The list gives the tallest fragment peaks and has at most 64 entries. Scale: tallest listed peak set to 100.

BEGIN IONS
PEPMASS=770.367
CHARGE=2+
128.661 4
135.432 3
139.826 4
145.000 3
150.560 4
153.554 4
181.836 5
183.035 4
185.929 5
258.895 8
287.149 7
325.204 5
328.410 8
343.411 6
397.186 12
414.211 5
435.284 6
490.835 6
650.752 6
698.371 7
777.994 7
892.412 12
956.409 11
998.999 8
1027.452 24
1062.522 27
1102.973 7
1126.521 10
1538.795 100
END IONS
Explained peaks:
  956.409 y8
  1027.452 y9 +A
  1126.521 y10 +V
  414.211 b3 +QWV
  892.412 y8-CH4SO
  1062.522 y10-CH4SO
  397.186 b3-NH3
  287.149 a2
Possible sequences:
1. QWVVAGADDM[Oxidation]YIR | 90%
Mods: oxidation on M10; Molecular formula: C68H102N18O21S; Monoisotopic mass: 1538.7188 Da; Intensity explained: 34%; Backbone bonds with an ion: 3 of 12; Order not shown by the fragments: Q1-V3, G6-R13

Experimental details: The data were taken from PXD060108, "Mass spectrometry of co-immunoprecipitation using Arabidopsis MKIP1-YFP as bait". Species of origin: Arabidopsis thaliana. Proteins were proteolysed with trypsin. Instrument for these spectra: Q Exactive. Where isotope peaks gave a fragment's charge, it was converted to its singly charged m/z.